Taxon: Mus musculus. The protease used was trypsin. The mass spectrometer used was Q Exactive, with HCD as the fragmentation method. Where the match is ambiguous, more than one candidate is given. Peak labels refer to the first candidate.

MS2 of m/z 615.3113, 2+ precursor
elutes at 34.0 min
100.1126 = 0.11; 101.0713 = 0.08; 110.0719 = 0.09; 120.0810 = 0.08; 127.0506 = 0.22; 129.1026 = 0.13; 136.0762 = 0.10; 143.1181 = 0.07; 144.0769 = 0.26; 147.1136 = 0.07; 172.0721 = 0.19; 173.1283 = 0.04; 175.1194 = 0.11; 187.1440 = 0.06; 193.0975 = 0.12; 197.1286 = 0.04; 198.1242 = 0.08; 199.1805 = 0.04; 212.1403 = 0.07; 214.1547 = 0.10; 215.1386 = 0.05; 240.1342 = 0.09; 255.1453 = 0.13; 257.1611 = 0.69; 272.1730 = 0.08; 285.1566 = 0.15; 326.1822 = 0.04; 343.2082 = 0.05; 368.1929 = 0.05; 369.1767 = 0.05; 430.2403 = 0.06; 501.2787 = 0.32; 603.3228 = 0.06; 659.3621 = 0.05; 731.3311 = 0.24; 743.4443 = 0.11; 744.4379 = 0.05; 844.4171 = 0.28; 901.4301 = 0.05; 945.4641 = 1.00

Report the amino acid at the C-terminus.
Arginine (R).

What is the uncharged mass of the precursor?
Result 1228.608 Da; calc: (m/z − 1.00728) × 2.

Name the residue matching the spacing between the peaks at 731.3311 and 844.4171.
Observed difference: 113.0860. Matching residue: leucine or isoleucine (L/I). Residue mass: 113.0841.

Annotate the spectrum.
y1+ (175.1194), y2+ (272.1730), y3+ (343.2082), y4+ (430.2403), y5+ (501.2787), y7+ (731.3311), y8+ (844.4171), y9+ (945.4641), b1+ (172.0721), b2+ (285.1566), y2-NH3+ (255.1453), y3-NH3+ (326.1822), b3-H2O+ (368.1929), b3-NH3+ (369.1767), a1+ (144.0769), a2+ (257.1611), int IT-CO (187.1440), int IT-H2O (197.1286), int IT (215.1386)

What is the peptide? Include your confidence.
(cam)-NITLDDASAPR
ID confidence: 90%

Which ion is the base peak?
Ion y9+ is the peak at m/z 945.4641: the last 9 residues (TLDDASAPR), charge 1+.

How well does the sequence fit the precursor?
The m/z calculates to 615.3097, so the error is +2.7 ppm.

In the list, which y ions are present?
y1, y2, y3, y4, y5, y7, y8 and y9.